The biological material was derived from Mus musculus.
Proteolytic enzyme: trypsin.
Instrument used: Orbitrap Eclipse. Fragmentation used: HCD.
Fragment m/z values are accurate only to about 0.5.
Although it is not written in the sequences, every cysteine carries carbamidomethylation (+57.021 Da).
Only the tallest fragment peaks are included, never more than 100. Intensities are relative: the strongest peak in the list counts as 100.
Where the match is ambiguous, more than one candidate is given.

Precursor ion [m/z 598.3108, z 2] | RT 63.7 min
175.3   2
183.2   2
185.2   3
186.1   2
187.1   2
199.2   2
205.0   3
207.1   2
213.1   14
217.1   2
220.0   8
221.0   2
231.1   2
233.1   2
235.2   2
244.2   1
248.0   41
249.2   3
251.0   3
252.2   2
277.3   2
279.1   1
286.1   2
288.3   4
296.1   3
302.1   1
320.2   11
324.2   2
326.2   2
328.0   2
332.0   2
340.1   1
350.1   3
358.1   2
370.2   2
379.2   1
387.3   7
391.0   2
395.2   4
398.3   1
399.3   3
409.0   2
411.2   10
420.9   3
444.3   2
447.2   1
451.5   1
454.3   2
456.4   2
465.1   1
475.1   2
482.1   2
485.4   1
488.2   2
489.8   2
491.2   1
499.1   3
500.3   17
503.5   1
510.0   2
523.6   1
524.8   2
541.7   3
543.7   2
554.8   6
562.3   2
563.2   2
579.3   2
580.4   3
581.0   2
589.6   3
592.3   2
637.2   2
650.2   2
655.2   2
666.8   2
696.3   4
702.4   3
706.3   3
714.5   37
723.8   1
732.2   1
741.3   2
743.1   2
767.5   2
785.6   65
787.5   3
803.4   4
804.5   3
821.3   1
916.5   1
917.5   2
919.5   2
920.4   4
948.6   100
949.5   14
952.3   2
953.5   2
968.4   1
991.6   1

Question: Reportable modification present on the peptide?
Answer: No modifications to list.

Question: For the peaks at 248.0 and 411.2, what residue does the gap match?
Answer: The step is 163.2; tyrosine (Y) has residue mass 163.1 and matches it.

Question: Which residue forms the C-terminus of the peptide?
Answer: Arginine (R).

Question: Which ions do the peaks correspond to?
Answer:
288.3: y2
387.3: y3
500.3: y4
714.5: y6
785.6: y7
948.6: y8
554.8: y9^2+
248.0: b2
411.2: b3
482.1: b4
696.3: b6
767.5: y7-H2O
579.3: b5-H2O
220.0: a2
949.5: y8 isotope

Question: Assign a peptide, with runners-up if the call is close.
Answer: SCYADVIVLR
Assignment confidence: 99%
Other candidates: none found